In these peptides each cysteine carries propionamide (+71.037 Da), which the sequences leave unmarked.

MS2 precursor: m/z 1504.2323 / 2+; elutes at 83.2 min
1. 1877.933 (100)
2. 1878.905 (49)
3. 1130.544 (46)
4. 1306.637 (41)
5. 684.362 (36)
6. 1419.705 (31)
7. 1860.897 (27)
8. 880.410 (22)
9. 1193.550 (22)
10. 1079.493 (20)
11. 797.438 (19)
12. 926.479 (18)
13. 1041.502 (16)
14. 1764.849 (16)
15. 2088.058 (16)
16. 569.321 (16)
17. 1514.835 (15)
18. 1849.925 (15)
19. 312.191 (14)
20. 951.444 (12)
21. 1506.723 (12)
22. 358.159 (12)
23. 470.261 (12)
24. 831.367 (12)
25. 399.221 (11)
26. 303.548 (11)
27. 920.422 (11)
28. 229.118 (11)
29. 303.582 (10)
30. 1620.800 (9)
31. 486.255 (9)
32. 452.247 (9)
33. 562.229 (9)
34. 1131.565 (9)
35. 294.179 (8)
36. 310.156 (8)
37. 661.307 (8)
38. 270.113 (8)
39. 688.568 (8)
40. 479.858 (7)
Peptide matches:
- LEGTNVHEAQNILSNSGLPITSAVDLEDA, 90%
Formula: C127H207N35O49 | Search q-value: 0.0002 | Measured neutral mass: 3006.450 Da | Cleavage: one end was not made by the enzyme | Order taken from the database: L1-E8, S16-G17, P19-I20, T21-A23, D25-A29
Interpreted peaks: y5 (562.23), y6 (661.31), y9 (920.42), y11 (1130.54), b8 (880.41), b9 (951.44), b10 (1079.49), b11 (1193.55), b12 (1306.64), b13 (1419.71), b14 (1506.72), b15 (1620.80), b17 (1764.85), b18 (1877.93), b20 (2088.06), b18-NH3 (1860.90), a18 (1849.93), int(DL) (229.12), int(PIT-H2O) (294.18), int(PIT) (312.19), int(DLE) (358.16), int(PITS) (399.22), int(PITSA) (470.26)

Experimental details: This sample is of Bos taurus origin. The sample: strain: German Holstein; material: kidney cortex and medulla; medium: total mixed ration, 15% crude protein. The proteins had been digested by trypsin. Acquisition was done on Q Exactive HF.